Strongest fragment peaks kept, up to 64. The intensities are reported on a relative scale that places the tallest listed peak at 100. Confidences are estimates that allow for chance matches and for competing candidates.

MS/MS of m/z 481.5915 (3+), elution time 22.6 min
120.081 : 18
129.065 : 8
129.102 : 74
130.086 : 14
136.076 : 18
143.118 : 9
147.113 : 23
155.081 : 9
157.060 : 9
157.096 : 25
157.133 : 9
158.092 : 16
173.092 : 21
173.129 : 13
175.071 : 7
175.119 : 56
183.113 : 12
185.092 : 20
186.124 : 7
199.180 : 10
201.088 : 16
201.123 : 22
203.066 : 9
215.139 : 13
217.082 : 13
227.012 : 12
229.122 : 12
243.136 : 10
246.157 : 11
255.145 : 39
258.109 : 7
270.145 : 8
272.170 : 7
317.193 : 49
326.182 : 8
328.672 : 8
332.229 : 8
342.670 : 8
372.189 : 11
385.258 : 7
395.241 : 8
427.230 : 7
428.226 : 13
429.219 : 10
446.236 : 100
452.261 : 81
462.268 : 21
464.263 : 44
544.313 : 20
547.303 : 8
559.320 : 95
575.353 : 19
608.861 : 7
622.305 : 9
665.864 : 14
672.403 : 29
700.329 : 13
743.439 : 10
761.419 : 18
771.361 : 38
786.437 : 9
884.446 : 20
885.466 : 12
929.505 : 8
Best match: SPSNKDAALLEAAR
Conf.: 0.99
Elemental formula: C60H103N19O22
Calculated monoisotopic mass: 1441.7525 Da
Error: +0.1 ppm
Explained intensity: 41%
Cleavages seen: 9 of 13
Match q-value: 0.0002
Taxon: Homo sapiens
Measured neutral mass: 1441.753 Da
Fragment assignments: y(1) (175.119); y(2) (246.157); y(3) (317.193); y(4) (446.236); y(5) (559.320); y(6) (672.403); y(7) (743.439); y(9) (929.505); b(2) (185.092); b(7) (700.329); b(8) (771.361); b(9) (884.446); y(1)-NH3 (158.092); y(4)-H2O (428.226); a(2) (157.096); internal DAA (258.109); internal PSNK (427.230)

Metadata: The sample derives from Homo sapiens. Proteolysis: trypsin. Mass spectrometer Orbitrap Exploris 480, fragmentation HCD.